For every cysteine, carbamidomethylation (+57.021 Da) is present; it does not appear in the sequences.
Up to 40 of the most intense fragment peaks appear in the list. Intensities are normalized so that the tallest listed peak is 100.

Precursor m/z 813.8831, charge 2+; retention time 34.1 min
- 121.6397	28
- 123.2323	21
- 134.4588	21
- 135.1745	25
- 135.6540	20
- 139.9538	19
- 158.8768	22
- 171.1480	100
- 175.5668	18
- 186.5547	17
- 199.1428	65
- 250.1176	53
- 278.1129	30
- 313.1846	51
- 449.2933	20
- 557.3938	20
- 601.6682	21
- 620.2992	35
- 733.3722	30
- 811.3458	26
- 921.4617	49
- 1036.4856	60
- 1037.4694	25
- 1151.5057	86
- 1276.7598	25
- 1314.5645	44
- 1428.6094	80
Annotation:
| m/z | ion |
|---|---|
| 620.2992 | y5 |
| 733.3722 | y6 +L |
| 921.4617 | y8 +ST |
| 1036.4856 | y9 +D |
| 1151.5057 | y10 +D |
| 1314.5645 | y11 +Y |
| 1428.6094 | y12 +N |
| 199.1428 | b2 +VV |
| 313.1846 | b3 +N |
| 171.1480 | a2 |
| 250.1176 | int(NY-CO) |
| 278.1129 | int(NY) |
Proposed peptide: VVNYDDSTLTENTR
Probability correct: 0.99
Modified residues: none; Cleavages seen: 7 of 13; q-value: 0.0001; Protein: Phosphoenolpyruvate carboxykinase (ATP) (ASPBRDRAFT_166695, A0A1L9V113); Position in protein: 375-388; Organism: Aspergillus brasiliensis; Stretches of unproven order: S7-T8, T10-R14

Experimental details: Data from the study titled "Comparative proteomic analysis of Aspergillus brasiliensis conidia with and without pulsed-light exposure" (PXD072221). The sample was sourced from Aspergillus brasiliensis CBS 101740. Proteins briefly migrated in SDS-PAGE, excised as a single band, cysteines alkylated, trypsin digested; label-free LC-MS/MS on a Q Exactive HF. Recorded for this sample: strain: CBS 101740; material: conidia; treatment: untreated control; dose: 0 J/cm2. Peptides were generated by digestion with trypsin. Mass spectrometer: Q Exactive HF.